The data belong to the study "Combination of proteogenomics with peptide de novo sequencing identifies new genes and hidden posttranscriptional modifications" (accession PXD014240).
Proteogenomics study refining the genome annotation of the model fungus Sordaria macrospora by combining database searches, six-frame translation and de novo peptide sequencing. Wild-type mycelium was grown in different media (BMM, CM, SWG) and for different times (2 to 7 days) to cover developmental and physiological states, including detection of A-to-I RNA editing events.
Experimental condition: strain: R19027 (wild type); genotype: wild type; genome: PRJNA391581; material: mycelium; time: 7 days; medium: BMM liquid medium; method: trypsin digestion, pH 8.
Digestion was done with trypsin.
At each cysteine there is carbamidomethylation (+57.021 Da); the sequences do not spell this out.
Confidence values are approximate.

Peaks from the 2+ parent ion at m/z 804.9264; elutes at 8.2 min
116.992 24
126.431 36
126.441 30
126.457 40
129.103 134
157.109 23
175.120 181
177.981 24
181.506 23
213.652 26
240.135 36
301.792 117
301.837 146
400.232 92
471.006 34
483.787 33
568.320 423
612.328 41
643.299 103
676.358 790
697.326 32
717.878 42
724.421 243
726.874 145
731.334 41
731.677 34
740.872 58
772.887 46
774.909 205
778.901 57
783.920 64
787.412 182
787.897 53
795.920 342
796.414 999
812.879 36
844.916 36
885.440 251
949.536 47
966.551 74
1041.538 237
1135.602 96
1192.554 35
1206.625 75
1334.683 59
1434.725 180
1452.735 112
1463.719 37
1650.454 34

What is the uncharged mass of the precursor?
Computed: 1607.838 Da. Method: (m/z − 1.00728) × 2.

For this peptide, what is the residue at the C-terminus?
Arginine [R].

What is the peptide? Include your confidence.
KEGAAGELERPAPAGR
Est. probability: 99%
Other contenders: nothing close

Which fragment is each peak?
y1 at 175.12; y4 at 400.23; y6 at 568.32; y7 at 724.42; y9 at 966.55; y9++ at 483.79; y12++ at 612.33; y14++ at 676.36; y15++ at 740.87; b7 at 643.30; b9 at 885.44; b10 at 1041.54; b15 at 1434.73; b15++ at 717.88; y1-H2O at 157.11; y9-NH3 at 949.54; y11-NH3 at 1135.60; y12-NH3 at 1206.63; y14-NH3 at 1334.68; y15-NH3 at 1463.72; b2-H2O at 240.14; parent-H2O++ at 795.92; parent-NH3++ at 796.41